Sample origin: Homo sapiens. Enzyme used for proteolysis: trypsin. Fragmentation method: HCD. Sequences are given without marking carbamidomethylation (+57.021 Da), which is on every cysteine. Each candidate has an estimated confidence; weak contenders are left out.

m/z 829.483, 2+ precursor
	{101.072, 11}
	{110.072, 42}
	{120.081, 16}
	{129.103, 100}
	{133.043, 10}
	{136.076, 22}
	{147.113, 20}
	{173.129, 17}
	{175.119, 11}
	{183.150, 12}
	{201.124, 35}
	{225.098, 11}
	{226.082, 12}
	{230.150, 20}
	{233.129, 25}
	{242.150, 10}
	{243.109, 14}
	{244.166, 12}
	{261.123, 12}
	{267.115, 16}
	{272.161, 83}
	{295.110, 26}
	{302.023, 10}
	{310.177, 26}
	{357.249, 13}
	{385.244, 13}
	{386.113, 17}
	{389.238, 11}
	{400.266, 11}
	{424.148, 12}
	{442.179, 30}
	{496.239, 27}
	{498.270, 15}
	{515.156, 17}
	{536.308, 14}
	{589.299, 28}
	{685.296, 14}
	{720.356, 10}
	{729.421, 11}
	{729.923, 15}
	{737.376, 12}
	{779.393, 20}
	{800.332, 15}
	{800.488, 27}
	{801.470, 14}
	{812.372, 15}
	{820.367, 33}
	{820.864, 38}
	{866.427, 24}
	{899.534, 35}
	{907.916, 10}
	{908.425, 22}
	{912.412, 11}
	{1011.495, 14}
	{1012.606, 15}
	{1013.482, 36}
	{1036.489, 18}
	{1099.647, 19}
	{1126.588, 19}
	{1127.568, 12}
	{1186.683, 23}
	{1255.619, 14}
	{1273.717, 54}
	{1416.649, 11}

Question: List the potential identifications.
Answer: SLAISSSLVSDVVRPK - 0.99

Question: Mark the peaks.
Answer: 129.103 y1-H2O, 147.113 y1, 173.129 a2, 201.124 b2, 244.166 y2, 272.161 b3, 357.249 a4, 385.244 b4, 400.266 y3, 729.421 y14^2, 729.923 y14^2 isotope, 899.534 y8, 1012.606 y9, 1099.647 y10, 1186.683 y11, 1273.717 y12

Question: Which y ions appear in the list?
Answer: y1, y2, y3, y8, y9, y10, y11, y12 and y14.